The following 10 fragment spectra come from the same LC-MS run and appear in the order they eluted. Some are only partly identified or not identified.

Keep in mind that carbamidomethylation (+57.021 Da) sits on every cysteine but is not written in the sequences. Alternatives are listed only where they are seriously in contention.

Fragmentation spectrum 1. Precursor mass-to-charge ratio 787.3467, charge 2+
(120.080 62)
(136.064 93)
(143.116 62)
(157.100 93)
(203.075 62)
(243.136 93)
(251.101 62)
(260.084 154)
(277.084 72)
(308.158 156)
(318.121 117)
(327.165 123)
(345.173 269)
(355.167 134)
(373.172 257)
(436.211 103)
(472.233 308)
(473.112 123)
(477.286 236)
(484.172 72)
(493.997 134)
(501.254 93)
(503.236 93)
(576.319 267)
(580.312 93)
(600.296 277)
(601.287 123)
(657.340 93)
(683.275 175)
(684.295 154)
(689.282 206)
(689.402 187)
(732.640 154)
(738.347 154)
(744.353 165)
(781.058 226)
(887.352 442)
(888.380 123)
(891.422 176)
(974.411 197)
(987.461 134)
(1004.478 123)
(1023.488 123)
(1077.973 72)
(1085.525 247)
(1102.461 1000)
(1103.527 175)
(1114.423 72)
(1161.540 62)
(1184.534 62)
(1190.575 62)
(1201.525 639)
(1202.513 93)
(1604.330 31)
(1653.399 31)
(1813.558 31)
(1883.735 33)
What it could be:
1. SDGIVGASGFGGSS(ph)PAK	likely, 70%
2. SDGIVGASGFGGS(ph)SPAK	long shot, 30%
Too few site-determining ions to place the modification firmly.
Measured neutral mass: 1572.679 Da
Interpreted peaks for the leading candidate: 120.080 (F immonium), 260.084 (b3), 355.167 (b4-H2O), 373.172 (b4), 472.233 (b5), 600.296 (b7), 683.275 (y7), 738.347 (parent-H3PO4²⁺), 744.353 (b9), 887.352 (y9), 891.422 (b10), 974.411 (y10), 987.461 (b12-H2O), 1004.478 (y12-H3PO4), 1102.461 (y12), 1103.527 (y13-H3PO4), 1161.540 (b14-H3PO4), 1201.525 (y13)

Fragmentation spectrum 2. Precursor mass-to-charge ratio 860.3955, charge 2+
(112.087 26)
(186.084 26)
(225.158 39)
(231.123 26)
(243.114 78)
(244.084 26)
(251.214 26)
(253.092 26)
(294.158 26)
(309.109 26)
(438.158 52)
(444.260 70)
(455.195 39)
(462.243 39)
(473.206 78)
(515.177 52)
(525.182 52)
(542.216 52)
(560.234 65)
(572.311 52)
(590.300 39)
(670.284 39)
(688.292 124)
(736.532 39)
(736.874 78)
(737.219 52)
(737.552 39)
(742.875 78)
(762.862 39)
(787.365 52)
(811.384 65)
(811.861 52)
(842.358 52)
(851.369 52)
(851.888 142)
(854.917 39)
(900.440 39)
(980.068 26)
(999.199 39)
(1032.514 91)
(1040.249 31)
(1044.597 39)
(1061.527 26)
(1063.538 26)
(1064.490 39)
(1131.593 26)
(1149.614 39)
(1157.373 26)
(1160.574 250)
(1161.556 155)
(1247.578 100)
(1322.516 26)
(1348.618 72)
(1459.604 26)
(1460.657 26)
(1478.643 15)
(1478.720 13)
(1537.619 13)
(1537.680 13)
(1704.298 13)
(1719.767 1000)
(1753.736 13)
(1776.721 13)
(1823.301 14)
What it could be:
1. GGQETSPYLVSSSS(ph)LK	toss-up, 40%
2. GGQETSPYLVSSS(ph)SLK	long shot, 25%
3. GGQETSPYLVSS(ph)SSLK	long shot, 15%
4. GGQETSPYLVS(ph)SSSLK	long shot, 5%
Too few site-determining ions to place the modification firmly.
Measured neutral mass: 1718.776 Da
Interpreted peaks for the leading candidate: 243.114 (b3), 455.195 (b5-H2O), 473.206 (b5), 542.216 (b6-H2O), 560.234 (b6), 670.284 (y6-H2O), 688.292 (y6), 787.365 (y7), 851.888 (parent-NH3²⁺), 900.440 (y8), 1032.514 (b10), 1149.614 (y11-H3PO4), 1160.574 (y10), 1247.578 (y11), 1348.618 (y12), 1460.657 (y13-NH3)

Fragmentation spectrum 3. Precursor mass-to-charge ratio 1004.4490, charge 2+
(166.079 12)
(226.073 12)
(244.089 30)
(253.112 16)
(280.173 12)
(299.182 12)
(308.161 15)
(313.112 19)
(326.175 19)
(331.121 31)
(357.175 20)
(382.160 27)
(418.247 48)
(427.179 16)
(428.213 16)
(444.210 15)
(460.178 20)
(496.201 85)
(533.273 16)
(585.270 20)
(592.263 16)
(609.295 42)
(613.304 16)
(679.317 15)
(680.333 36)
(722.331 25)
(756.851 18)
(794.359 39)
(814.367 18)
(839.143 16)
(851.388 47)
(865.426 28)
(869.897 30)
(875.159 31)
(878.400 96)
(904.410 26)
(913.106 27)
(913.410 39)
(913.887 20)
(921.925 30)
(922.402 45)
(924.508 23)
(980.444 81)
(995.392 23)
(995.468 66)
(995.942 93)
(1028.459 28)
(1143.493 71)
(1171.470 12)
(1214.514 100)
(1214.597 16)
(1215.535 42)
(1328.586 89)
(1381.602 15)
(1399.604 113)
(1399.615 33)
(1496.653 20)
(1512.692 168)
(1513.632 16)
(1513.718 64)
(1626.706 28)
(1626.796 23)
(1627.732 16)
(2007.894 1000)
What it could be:
1. KT(ph)WLQKVHMS(ph)PEHLN	very likely, 90%
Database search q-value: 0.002
Measured neutral mass: 2006.883 Da
Interpreted peaks: 496.201 (b3), 592.263 (b4-NH3), 609.295 (y5), 756.851 (y12²⁺), 865.426 (b6), 995.942 (parent-NH3²⁺), 1214.597 (b9-H2O), 1381.602 (b10-H2O), 1399.604 (b10), 1399.615 (y11), 1496.653 (b11), 1512.692 (y12), 2007.894 (parent)

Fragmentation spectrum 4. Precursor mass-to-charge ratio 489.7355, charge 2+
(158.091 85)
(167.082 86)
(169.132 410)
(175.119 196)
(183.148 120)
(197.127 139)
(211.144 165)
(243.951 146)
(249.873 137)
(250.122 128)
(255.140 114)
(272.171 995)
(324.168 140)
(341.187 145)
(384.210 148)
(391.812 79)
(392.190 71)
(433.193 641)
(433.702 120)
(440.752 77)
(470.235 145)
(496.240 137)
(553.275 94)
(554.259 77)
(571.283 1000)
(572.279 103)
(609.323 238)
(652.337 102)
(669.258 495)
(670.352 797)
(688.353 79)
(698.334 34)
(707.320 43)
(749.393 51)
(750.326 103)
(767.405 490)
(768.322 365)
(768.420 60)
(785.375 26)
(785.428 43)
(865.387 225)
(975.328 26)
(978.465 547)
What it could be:
1. IPVTES(ph)PR	near certain, 99%
Measured neutral mass: 977.456 Da
Interpreted peaks: 158.091 (y1-NH3), 169.132 (PV-CO internal), 175.119 (y1), 183.148 (a2), 197.127 (PV internal), 211.144 (b2), 272.171 (y2), 433.193 (y7²⁺), 470.235 (y4-H3PO4), 571.283 (y5-H3PO4), 609.323 (b6-H3PO4), 669.258 (y5), 670.352 (y6-H3PO4), 767.405 (y7-H3PO4), 768.322 (y6), 865.387 (y7), 978.465 (parent)

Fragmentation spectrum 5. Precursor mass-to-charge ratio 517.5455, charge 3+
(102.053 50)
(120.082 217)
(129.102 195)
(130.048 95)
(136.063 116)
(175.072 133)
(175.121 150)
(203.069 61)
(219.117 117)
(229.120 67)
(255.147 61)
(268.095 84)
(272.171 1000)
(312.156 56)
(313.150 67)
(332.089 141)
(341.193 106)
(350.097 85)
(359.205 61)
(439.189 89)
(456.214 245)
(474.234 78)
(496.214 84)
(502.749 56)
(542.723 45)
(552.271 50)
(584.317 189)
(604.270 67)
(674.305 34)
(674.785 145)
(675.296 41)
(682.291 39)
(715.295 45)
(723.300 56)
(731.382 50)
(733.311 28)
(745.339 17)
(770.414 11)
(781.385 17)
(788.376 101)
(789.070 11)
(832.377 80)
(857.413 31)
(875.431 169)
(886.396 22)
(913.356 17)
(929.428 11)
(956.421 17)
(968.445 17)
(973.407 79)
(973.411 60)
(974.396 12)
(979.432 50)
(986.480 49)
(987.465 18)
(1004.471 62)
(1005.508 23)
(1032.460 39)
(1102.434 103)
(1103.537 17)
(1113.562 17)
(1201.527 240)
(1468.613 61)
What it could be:
1. DSM(ox)VESGFKDS(ph)PR	near certain, 99%
Measured neutral mass: 1549.615 Da
Interpreted peaks: 120.082 (F immonium), 175.072 (a2), 175.121 (y1), 203.069 (b2), 229.120 (VE internal), 255.147 (y2-NH3), 272.171 (y2), 332.089 (b3-H2O), 341.193 (y3-H3PO4), 350.097 (b3), 456.214 (y4-H3PO4), 496.214 (parent-CH4SO³⁺), 502.749 (y9-H3PO4²⁺), 542.723 (y9-H2O²⁺), 552.271 (y10-H3PO4²⁺), 584.317 (y5-H3PO4), 674.785 (y11²⁺), 682.291 (y5), 731.382 (y6-H3PO4), 875.431 (y8-H3PO4), 886.396 (y7), 973.411 (y8), 979.432 (b9-H2O), 1004.471 (y9-H3PO4), 1103.537 (y10-H3PO4), 1201.527 (y10)

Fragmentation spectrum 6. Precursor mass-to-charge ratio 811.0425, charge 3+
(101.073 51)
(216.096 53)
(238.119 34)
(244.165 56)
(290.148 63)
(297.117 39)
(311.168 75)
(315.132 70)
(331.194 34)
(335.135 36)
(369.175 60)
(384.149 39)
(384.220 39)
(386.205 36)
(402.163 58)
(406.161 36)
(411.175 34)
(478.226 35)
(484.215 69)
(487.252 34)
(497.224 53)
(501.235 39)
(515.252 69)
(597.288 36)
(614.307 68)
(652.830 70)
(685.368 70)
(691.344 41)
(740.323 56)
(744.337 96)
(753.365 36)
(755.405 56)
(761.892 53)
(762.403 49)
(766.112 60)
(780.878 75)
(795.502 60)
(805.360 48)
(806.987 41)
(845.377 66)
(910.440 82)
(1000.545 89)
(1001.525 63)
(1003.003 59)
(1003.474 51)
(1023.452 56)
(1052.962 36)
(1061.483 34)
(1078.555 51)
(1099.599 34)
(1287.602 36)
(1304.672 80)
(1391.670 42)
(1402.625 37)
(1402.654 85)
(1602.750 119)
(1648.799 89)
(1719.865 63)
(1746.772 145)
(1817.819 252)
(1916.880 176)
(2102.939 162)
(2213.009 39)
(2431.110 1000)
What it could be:
1. ISQGEVAGEASPESHVENKAS(ph)PK	very likely, 85%
2. ISQGEVAGEASPES(ph)HVENKASPK	long shot, 10%
Too few site-determining ions to place the modification firmly.
Measured neutral mass: 2430.106 Da
Interpreted peaks for the leading candidate: 244.165 (y2), 297.117 (QGE-H2O internal), 311.168 (b3-H2O), 315.132 (QGE internal), 369.175 (b4-NH3), 384.220 (y4-H3PO4), 386.205 (b4), 402.163 (SQGE internal), 487.252 (a5), 515.252 (b5), 597.288 (b6-NH3), 614.307 (b6), 652.830 (y12-H3PO4²⁺), 744.337 (y21³⁺), 755.405 (y7-H3PO4), 780.878 (b16-H2O²⁺), 805.360 (parent-NH3³⁺), 845.377 (y15²⁺), 1003.003 (y20-H3PO4²⁺), 1023.452 (y19²⁺), 1078.555 (y10-H3PO4), 1304.672 (y12-H3PO4), 1391.670 (y13-H3PO4), 1402.625 (y12), 1648.799 (y16-H3PO4), 1746.772 (y16), 1817.819 (y17), 1916.880 (y18), 2102.939 (y20), 2213.009 (y21-H2O), 2431.110 (parent)

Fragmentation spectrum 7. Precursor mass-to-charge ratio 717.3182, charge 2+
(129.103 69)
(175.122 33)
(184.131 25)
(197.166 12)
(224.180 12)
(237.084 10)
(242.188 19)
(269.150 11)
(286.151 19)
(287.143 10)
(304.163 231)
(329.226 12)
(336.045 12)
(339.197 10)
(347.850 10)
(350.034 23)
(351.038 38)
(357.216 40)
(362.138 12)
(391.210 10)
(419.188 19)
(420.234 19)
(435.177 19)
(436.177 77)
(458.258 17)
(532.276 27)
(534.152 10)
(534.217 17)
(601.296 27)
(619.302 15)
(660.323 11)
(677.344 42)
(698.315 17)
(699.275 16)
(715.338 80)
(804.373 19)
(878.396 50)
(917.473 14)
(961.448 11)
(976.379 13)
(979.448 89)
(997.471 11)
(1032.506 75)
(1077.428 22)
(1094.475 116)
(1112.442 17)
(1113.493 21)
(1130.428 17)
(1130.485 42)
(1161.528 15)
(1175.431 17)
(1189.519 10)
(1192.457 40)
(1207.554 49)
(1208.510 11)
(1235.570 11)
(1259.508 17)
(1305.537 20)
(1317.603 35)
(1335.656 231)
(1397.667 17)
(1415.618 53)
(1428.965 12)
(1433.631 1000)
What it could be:
1. KIDTYNS(ph)LDER	near certain, 99%
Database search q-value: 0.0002
Measured neutral mass: 1432.622 Da
Interpreted peaks: 175.122 (y1), 242.188 (b2), 286.151 (y2-H2O), 304.163 (y2), 357.216 (b3), 419.188 (y3), 458.258 (b4), 532.276 (y4), 601.296 (y5-H3PO4), 699.275 (y5), 715.338 (y6-H3PO4), 878.396 (y7-H3PO4), 917.473 (b8-H3PO4), 976.379 (y7), 979.448 (y8-H3PO4), 1032.506 (b9-H3PO4), 1077.428 (y8), 1094.475 (y9-H3PO4), 1130.485 (b9), 1161.528 (b10-H3PO4), 1175.431 (y9-NH3), 1192.457 (y9), 1207.554 (y10-H3PO4), 1259.508 (b10), 1305.537 (y10), 1433.631 (parent)

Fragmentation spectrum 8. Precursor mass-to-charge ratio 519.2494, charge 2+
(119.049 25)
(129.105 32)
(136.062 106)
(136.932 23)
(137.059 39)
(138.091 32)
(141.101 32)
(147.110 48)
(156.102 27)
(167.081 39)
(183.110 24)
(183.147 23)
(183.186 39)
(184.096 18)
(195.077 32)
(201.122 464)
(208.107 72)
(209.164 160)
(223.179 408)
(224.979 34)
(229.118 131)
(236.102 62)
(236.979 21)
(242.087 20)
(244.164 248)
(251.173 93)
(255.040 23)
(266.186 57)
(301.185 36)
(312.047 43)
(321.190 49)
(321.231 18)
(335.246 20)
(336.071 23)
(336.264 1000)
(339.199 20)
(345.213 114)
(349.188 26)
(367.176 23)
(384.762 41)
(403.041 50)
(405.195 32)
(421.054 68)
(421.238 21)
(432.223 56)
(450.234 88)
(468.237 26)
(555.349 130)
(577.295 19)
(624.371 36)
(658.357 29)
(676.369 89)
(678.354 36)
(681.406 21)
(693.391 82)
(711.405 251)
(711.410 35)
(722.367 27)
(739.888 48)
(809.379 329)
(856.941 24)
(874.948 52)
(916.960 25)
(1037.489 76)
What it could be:
1. DLSS(ph)PITPK	likely, 80%
2. DLS(ph)SPITPK	long shot, 20%
Too few site-determining ions to place the modification firmly.
Measured neutral mass: 1036.484 Da
Interpreted peaks for the leading candidate: 201.122 (a2), 229.118 (b2), 244.164 (y2), 345.213 (y3), 405.195 (y7²⁺), 555.349 (y5), 624.371 (y6-H3PO4), 711.405 (y7-H3PO4), 809.379 (y7), 1037.489 (parent)

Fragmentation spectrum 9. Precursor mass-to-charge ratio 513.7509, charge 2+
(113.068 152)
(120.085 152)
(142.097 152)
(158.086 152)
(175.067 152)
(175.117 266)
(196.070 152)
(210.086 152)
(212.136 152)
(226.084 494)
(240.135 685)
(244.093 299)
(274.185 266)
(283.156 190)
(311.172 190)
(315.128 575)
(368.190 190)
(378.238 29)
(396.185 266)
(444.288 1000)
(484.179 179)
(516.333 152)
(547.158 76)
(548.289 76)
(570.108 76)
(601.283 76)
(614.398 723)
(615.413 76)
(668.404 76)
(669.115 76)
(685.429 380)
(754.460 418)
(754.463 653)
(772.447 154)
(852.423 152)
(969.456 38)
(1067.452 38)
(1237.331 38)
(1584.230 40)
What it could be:
1. SSS(ph)AVAGLVR	very likely, 95%
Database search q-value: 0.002
Measured neutral mass: 1025.487 Da
Interpreted peaks: 175.067 (b2), 175.117 (y1), 244.093 (b3-H3PO4), 274.185 (y2), 315.128 (b4-H3PO4), 444.288 (y4), 614.398 (y6), 668.404 (y7-NH3), 685.429 (y7), 852.423 (y8)

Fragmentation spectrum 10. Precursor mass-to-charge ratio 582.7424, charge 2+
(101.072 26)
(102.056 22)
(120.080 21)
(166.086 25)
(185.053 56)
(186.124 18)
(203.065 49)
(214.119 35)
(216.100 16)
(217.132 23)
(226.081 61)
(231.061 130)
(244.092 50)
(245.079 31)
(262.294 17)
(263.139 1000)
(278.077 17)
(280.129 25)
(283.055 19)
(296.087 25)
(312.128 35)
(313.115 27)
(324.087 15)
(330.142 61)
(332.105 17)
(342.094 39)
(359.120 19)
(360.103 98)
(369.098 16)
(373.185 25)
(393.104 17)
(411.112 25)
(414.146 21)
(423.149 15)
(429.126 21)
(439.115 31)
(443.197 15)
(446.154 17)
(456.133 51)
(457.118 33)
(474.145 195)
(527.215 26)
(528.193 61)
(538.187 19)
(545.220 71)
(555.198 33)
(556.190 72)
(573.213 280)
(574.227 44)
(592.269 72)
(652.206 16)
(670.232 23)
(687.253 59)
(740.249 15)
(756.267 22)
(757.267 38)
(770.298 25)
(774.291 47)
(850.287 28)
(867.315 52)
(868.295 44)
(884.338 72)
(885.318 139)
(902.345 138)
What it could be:
1. (pyro)-QFAYVVS(ph)CK	toss-up, 45%
Measured neutral mass: 1163.470 Da
Interpreted peaks: 101.072 (Q immonium), 120.080 (F immonium), 313.115 (b3-NH3), 330.142 (b3), 456.133 (y3-H2O), 457.118 (y3-NH3), 474.145 (y3), 555.198 (y4-H2O), 556.190 (y4-NH3), 573.213 (y4), 574.227 (parent-NH3²⁺), 592.269 (b5)

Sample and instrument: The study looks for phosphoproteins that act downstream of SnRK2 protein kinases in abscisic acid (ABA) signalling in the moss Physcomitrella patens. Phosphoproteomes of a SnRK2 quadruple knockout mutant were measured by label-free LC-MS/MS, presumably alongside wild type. Conditions of this sample: organism: Physcomitrella patens. Proteins were digested with trypsin. MS used: TripleTOF 5600.